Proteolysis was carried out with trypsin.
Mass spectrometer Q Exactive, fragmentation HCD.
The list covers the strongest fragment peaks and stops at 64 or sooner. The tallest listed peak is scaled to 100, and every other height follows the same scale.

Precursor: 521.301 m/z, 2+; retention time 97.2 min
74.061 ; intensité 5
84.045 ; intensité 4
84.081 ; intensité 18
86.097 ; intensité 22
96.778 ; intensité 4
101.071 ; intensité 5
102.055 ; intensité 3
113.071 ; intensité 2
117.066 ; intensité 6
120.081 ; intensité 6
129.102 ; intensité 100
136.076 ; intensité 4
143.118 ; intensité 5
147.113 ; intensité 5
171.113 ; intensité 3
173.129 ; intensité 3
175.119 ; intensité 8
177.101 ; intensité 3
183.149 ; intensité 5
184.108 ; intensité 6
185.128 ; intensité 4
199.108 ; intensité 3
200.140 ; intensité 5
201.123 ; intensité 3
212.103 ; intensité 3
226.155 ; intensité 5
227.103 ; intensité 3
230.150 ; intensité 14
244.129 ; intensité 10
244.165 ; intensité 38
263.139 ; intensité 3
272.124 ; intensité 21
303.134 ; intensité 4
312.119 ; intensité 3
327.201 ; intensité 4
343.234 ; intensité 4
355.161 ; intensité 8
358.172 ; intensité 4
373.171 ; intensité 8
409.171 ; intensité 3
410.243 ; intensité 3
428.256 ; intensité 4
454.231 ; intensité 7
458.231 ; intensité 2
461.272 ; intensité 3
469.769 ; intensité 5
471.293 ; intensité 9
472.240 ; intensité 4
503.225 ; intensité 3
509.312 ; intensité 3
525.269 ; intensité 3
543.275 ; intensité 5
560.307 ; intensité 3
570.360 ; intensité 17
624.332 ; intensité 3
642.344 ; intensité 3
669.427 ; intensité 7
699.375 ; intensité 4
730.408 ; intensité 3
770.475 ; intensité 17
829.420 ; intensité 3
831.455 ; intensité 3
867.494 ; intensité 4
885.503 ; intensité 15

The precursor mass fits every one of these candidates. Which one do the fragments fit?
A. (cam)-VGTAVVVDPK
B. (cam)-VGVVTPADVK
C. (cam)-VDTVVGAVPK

Candidate C.

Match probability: 85%
Fragment assignments:
- 129.102: a1
- 244.165: y2
- 272.124: b2
- 84.081: immonium K-NH3
- 570.360: y6
- 770.475: y8
- 885.503: y9
- 244.129: a2
- 471.293: y5
- 355.161: b3-H2O
- 373.171: b3
- 454.231: b4-H2O
- 669.427: y7
- 74.061: immonium T
- 226.155: y2-H2O
- 147.113: y1
- 143.118: int AV-CO
- 867.494: y9-H2O
- 472.240: b4
- 343.234: y3
- 327.201: int VVGA
- 171.113: int AV
- 201.123: int TV
- 173.129: int TV-CO